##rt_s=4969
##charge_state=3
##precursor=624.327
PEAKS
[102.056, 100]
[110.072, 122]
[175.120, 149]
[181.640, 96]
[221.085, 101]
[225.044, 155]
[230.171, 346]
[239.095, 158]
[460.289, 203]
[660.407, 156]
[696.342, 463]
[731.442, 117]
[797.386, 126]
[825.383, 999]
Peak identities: 825.38 -> b5, 696.34 -> b4, 230.17 -> cleaved tag, 460.29 -> y4, 660.41 -> y6, 175.12 -> y1, 797.39 -> a5, 731.44 -> y7, 102.06 -> imm(E)
Candidates:
* [TMT6plex]-YSSEEIAMATVTALR (prob. 0.90)
Share of listed intensity explained: 81%
Bond coverage: 6 of 14
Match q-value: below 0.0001
Species: Danio rerio
Precursor neutral mass: 1869.959 Da
Residues whose order the peaks leave open: Y1-E4, I6-M8, T10-V11, T12-L14

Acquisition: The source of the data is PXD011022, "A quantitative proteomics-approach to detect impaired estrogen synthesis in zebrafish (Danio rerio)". The sample comes from Danio rerio. Sample conditions: material: testis; time: 21 days exposure. The digesting enzyme was trypsin. Acquisition was done on Q Exactive.